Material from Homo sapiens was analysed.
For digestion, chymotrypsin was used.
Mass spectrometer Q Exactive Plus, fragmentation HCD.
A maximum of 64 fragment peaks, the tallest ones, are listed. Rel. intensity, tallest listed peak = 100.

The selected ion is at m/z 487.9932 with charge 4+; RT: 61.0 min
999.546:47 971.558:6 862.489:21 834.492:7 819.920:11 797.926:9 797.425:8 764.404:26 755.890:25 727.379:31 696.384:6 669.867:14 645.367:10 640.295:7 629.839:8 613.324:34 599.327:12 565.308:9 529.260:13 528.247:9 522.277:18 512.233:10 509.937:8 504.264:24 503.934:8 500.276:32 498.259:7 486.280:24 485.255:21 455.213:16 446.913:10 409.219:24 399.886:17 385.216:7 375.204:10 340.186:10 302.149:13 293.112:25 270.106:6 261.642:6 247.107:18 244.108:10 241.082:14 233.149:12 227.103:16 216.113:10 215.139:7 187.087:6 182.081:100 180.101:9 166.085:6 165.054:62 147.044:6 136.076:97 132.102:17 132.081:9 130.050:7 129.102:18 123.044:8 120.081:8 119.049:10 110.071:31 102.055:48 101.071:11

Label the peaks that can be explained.
182.081	y1+ +Y
385.216	b3+ +RVE
522.277	b4+ +H
261.642	b4++
375.204	b6++ +IN
862.489	b7+ +L
999.546	b8+ +H
500.276	b8++
613.324	b10++ +PE
409.219	b10+++
669.867	b11++ +L
446.913	b11+++
727.379	b12++ +D
485.255	b12+++
755.890	b13++ +G
504.264	b13+++
819.920	b14++ +Q
293.112	y2-H2O+
120.081	b2-NH3++
834.492	a7+
227.103	internal PE
340.186	internal PEL
455.213	internal PELD
512.233	internal PELDG
640.295	internal PELDGQ
101.071	Q immonium
102.055	E immonium
110.071	H immonium
136.076	Y immonium

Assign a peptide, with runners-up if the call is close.
RVEHINLHPELDGQEY (99%)

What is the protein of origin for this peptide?
DNA topoisomerase 1 (TOP1, P11387), residues 508 to 523.

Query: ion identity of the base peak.
The peak at m/z 182.081 is y1+: the last residue (Y), charge 1+.

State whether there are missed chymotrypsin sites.
2 skipped, after L7 and L11.